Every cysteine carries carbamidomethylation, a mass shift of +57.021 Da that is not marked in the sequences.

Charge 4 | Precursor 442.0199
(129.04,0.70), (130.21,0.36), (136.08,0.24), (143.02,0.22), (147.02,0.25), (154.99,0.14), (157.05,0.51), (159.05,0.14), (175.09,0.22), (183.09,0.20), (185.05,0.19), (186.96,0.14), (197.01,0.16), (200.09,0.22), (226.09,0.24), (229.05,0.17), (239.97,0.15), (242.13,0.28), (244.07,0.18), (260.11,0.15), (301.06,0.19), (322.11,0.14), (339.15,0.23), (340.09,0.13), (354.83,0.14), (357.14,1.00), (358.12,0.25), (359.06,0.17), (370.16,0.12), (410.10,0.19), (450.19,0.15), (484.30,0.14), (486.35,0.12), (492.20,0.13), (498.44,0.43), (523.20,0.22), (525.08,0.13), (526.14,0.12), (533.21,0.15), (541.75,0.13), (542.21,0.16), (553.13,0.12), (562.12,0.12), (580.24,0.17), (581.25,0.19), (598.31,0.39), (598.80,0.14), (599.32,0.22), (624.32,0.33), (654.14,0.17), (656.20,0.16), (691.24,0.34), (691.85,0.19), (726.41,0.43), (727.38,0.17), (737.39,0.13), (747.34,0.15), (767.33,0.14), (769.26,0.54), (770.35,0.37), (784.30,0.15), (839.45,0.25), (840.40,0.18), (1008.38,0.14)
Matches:
  LAAQGELDKIQLKPLK 99%
Modified residues: none
Elemental formula: C80H141N21O23
Calculated monoisotopic mass: 1764.0509 Da
Protein: Glycine--tRNA ligase beta subunit (glyS, Q10WA6)
Protein positions: 609-624
Ion assignments: y3 357.14, y1-H2O 129.04, a2 157.05, y6 726.41, y5 598.31, y12++ 691.24, y2-H2O 242.13, y3 M+1 358.12, y7 839.45, y1 147.02, y3-H2O 339.15, b2 185.05, y6 M+1 727.38, y2 260.11, y10++ 598.80, y8++ 484.30, y9++ 541.75, b6-NH3 553.13

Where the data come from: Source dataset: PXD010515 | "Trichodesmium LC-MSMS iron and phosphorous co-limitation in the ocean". Sampled organism(s): Trichodesmium erythraeum IMS101. Experimental condition: strain: IMS101. The enzyme used for digestion was trypsin. The measurements were made on Orbitrap Fusion. Fragments were measured at unit resolution, so match them within 0.5 m/z.